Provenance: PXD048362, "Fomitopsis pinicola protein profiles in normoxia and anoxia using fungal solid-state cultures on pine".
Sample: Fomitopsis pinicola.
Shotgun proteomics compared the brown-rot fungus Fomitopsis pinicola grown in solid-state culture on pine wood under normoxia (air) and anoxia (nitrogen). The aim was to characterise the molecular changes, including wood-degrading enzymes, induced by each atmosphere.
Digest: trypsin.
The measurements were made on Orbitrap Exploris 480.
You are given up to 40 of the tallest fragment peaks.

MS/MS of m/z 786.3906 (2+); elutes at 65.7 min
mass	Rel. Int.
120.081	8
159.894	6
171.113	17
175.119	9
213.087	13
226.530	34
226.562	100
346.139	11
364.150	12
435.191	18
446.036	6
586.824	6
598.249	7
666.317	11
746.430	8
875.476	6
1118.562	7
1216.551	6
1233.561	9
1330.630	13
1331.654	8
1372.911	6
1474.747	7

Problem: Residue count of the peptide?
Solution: 14 residues.

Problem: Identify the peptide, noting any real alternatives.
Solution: VAAPDENEMVEVLR - confident, 99%

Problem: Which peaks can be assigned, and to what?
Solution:
b2	171.113
y1	175.119
y6	746.430
y7	875.476
y9	1118.562
y10-17	1216.551
y10	1233.561
y11	1330.630

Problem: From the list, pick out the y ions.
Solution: y1, y6, y7, y9, y10 and y11.

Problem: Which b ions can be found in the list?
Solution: b2.

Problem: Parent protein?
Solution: Replication factor C subunit 5 (FOMPIDRAFT_1131468, S8F2B0, Fomitopsis schrenkii), residues 184 to 197.